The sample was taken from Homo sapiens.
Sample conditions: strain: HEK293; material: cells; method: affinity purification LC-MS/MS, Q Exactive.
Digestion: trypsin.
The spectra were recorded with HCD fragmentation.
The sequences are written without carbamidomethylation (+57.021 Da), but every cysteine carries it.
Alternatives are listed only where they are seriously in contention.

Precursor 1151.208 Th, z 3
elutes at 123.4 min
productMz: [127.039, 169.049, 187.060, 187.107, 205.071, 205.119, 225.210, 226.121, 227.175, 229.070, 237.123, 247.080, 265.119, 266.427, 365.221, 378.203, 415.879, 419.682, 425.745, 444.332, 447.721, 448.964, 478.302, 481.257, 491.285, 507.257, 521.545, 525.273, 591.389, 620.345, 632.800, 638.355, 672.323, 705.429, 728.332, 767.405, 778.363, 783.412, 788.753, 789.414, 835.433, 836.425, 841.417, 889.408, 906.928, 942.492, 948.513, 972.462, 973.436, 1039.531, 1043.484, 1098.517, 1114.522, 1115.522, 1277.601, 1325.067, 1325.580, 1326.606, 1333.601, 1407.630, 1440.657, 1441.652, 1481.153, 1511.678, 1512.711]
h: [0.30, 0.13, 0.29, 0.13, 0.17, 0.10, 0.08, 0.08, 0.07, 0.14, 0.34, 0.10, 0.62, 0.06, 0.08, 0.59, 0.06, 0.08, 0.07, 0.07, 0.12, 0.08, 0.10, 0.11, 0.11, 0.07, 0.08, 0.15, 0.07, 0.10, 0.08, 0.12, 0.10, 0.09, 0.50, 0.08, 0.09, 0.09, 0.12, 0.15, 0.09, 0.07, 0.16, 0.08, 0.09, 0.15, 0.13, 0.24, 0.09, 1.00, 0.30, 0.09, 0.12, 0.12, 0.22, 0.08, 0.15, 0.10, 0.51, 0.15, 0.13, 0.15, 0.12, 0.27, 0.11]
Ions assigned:
ion	m/z
LL internal	227.175
a2	237.123
b2	265.119
b3	378.203
b4	491.285
b5-H2O	620.345
b5	638.355
y6	728.332
b6-H2O	767.405
y7	841.417
y8	972.462
y9	1043.484
y10	1114.522
y10 M+1	1115.522
y11	1277.601
y23-NH3²⁺	1325.067
y23-NH3²⁺ M+1	1325.580
y23²⁺	1333.601
y12	1440.657
y12 M+1	1441.652
y13	1511.678
Candidates, best first:
1. TYLLFFPNDEVMNQNLAYYAAMLGEEHTR with an M+1 precursor, probability 80%
2. something else, probability 20%
Neutral mass: 3450.602 Da (M+1 peak)